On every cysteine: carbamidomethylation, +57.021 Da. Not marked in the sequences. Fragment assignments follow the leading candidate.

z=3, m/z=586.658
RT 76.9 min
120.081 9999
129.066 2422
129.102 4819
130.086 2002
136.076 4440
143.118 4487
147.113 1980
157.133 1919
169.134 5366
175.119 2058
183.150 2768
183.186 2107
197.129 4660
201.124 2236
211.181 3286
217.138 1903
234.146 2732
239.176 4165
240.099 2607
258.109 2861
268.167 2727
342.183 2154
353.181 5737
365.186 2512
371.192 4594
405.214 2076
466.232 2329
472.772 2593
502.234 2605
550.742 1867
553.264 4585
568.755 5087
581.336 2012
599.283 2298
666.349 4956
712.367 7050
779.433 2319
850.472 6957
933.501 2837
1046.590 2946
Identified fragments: 129.102: y1-H2O; 130.086: y1-NH3; 147.113: y1; 169.134: int(PV-CO); 197.129: int(PV); 201.124: int(IS); 234.146: y2; 240.099: b2-H2O; 258.109: b2; 268.167: int(PVA); 342.183: int(IMP); 353.181: b3-H2O; 365.186: y3; 371.192: b3; 466.232: y4; 502.234: b4; 553.264: y5; 599.283: b5; 666.349: y6; 712.367: b6; 779.433: y7; 850.472: y8; 1046.590: y10
Leading candidate: EQIMPLPVALISTMSK
Conf.: 0.99
Modified residues: none; Calculated mass: 1756.9467 Da; Cleavages seen: 13 of 15; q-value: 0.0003; Source protein: Flavin reductase family protein (GQ588_00230, A0A857DFZ5); Protein's organism: Dehalobacter restrictus; Observed mass: 1756.952 Da

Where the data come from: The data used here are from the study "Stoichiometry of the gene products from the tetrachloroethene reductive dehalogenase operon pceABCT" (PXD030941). The sample comes from Dehalobacter restrictus. The proteins had been digested by trypsin. Mass spectrometer: Orbitrap Exploris 480. Fragmentation method: HCD.